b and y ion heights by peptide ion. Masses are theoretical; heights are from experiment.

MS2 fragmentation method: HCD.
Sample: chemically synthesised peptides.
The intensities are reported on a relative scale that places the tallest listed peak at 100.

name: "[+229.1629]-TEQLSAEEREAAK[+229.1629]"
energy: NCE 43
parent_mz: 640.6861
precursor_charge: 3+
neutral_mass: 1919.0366
msms:
  224.160: 2  # y2^2+
  331.218: 56  # b1
  376.276: 78  # y1
  402.250: 40  # y5^2+
  447.313: 70  # y2
  460.260: 71  # b2
  466.772: 65  # y6^2+
  518.350: 63  # y3
  531.293: 3  # y7^2+
  566.812: 5  # y8^2+
  588.319: 100  # b3
  610.328: 8  # y9^2+
  637.333: 9  # b9^2+
  647.393: 44  # y4
  666.870: 7  # y10^2+
  701.403: 35  # b4
  701.854: 3  # b10^2+
  730.899: 9  # y11^2+
  737.373: 5  # b11^2+
  772.891: 4  # b12^2+
  788.435: 36  # b5
  803.494: 2  # y5
  859.472: 22  # b6
  932.536: 3  # y6
  988.515: 19  # b7
  1117.557: 6  # b8
  1132.616: 1  # y8
  1219.648: 7  # y9
  1332.732: 2  # y10

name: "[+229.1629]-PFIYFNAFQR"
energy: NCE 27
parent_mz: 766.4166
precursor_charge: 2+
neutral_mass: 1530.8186
msms:
  175.119: 91  # y1
  303.178: 8  # y2
  327.223: 4  # b1
  450.246: 11  # y3
  474.291: 61  # b2
  521.283: 14  # y4
  587.375: 100  # b3
  635.326: 17  # y5
  750.439: 47  # b4
  782.394: 31  # y6
  897.507: 16  # b5
  945.458: 57  # y7
  1011.550: 19  # b6
  1058.542: 18  # y8
  1082.587: 28  # b7
  1205.610: 15  # y9
  1229.656: 14  # b8
  1357.714: 16  # b9

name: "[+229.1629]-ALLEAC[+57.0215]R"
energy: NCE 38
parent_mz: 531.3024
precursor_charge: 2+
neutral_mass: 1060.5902
msms:
  175.119: 100  # y1
  301.207: 42  # b1
  335.150: 6  # y2
  406.187: 52  # y3
  414.291: 37  # b2
  527.375: 47  # b3
  535.229: 11  # y4
  648.313: 20  # y5
  656.418: 76  # b4
  727.455: 43  # b5
  761.397: 30  # y6
  887.486: 13  # b6

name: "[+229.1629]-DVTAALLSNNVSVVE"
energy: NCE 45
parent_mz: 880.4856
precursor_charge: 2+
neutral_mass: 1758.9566
msms:
  148.060: 5  # y1
  247.129: 6  # y2
  345.197: 13  # b1
  444.266: 11  # b2
  545.313: 17  # b3
  616.350: 45  # b4
  687.387: 100  # b5
  800.472: 55  # b6
  913.556: 9  # b7
  1000.588: 2  # b8

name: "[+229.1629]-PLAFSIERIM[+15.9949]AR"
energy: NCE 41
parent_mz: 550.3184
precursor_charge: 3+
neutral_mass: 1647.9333
msms:
  175.119: 63  # y1
  246.156: 18  # y2
  327.223: 6  # b1
  331.692: 4  # y5^2+
  393.191: 3  # y3
  440.307: 50  # b2
  506.276: 5  # y4
  511.344: 100  # b3
  569.805: 1  # y9^2+
  572.340: 26  # b8^2+
  605.324: 2  # y10^2+
  628.882: 7  # b9^2+
  658.413: 47  # b4
  661.866: 1  # y11^2+
  662.377: 2  # y5
  702.400: 3  # b10^2+
  737.918: 3  # b11^2+
  745.445: 52  # b5
  858.529: 10  # b6
  987.571: 16  # b7

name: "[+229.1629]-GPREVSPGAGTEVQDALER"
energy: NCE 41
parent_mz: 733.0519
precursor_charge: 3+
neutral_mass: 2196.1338
msms:
  175.119: 100  # y1
  270.676: 27  # b3^2+
  287.192: 38  # b1
  304.162: 13  # y2
  335.198: 16  # b4^2+
  384.244: 5  # b2
  384.732: 3  # b5^2+
  417.246: 8  # y3
  428.248: 10  # b6^2+
  476.774: 3  # b7^2+
  488.283: 84  # y4
  505.285: 27  # b8^2+
  540.346: 6  # b3
  540.804: 16  # b9^2+
  569.314: 28  # b10^2+
  603.310: 15  # y5
  619.838: 12  # b11^2+
  669.388: 11  # b4
  684.359: 14  # b12^2+
  715.350: 3  # y14^2+
  731.368: 13  # y6
  768.457: 5  # b5
  830.437: 13  # y7
  959.479: 6  # y8
  1009.563: 10  # b8
  1060.527: 2  # y9
  1080.600: 4  # b9
  1117.548: 5  # y10
  1137.621: 6  # b10
  1188.585: 2  # y11
  1238.669: 1  # b11
  1245.607: 5  # y12
  1342.660: 4  # y13
  1367.712: 3  # b12

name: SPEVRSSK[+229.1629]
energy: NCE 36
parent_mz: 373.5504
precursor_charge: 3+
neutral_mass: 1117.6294
msms:
  185.092: 4  # b2
  353.724: 5  # y4^2+
  376.276: 11  # y1
  403.258: 69  # y5^2+
  463.308: 10  # y2
  467.780: 100  # y6^2+
  516.306: 20  # y7^2+
  550.340: 21  # y3

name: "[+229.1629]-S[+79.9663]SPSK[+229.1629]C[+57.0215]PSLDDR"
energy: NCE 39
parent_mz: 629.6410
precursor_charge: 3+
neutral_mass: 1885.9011
msms:
  175.119: 70  # y1
  290.146: 100  # y2
  397.169: 9  # b1
  405.173: 3  # y3
  484.201: 1  # b2
  513.275: 5  # b5^2+
  518.257: 1  # y4
  593.291: 4  # b6^2+
  605.289: 1  # y5
  610.319: 2  # y8^2+
  653.835: 2  # y9^2+
  685.333: 3  # b8^2+
  702.342: 21  # y6
  745.877: 5  # y11^2+
  862.372: 3  # y7

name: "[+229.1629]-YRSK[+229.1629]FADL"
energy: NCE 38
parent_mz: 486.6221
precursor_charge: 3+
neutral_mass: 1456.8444
msms:
  132.102: 100  # y1
  247.129: 91  # y2
  275.171: 64  # b2^2+
  318.687: 18  # b3^2+
  393.234: 36  # b1
  497.316: 9  # b4^2+
  533.316: 18  # y7^2+
  570.850: 18  # b5^2+
  606.369: 27  # b6^2+
  636.367: 36  # b3
  822.492: 18  # y5
  909.524: 18  # y6

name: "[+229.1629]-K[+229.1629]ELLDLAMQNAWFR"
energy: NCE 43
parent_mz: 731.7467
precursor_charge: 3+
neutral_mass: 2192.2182
msms:
  175.119: 35  # y1
  294.218: 5  # b1^2+
  322.187: 5  # y2
  358.739: 42  # b2^2+
  415.281: 18  # b3^2+
  471.823: 8  # b4^2+
  508.267: 4  # y3
  529.337: 100  # b5^2+
  579.304: 5  # y4
  585.879: 20  # b6^2+
  587.428: 3  # b1
  621.397: 31  # b7^2+
  686.917: 7  # b8^2+
  693.347: 6  # y5
  716.471: 4  # b2
  750.947: 4  # b9^2+
  807.968: 2  # b10^2+
  821.405: 7  # y6
  829.555: 2  # b3
  843.487: 1  # b11^2+
  942.639: 1  # b4
  952.446: 8  # y7
  1023.483: 8  # y8
  1057.666: 8  # b5
  1136.567: 14  # y9
  1170.750: 2  # b6
  1241.787: 3  # b7
  1251.594: 5  # y10
  1364.678: 2  # y11
  1477.762: 2  # y12

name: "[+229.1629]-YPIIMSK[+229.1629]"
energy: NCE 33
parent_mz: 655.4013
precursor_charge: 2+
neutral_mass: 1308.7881
msms:
  376.276: 11  # y1
  393.234: 100  # b1
  459.288: 4  # y6^2+
  463.308: 19  # y2
  490.286: 5  # b2
  594.348: 24  # y3
  603.370: 11  # b3
  707.432: 19  # y4
  716.454: 8  # b4
  820.516: 5  # y5
  847.495: 4  # b5
  917.569: 78  # y6
  934.527: 1  # b6

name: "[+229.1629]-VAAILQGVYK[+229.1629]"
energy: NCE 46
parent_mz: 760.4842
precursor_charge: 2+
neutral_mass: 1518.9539
msms:
  329.239: 52  # b1
  376.276: 38  # y1
  400.276: 81  # b2
  471.313: 100  # b3
  539.339: 22  # y2
  584.397: 41  # b4
  638.407: 4  # y3
  695.429: 10  # y4
  697.481: 10  # b5
  823.488: 3  # y5
  825.540: 5  # b6
  882.561: 5  # b7
  936.572: 4  # y6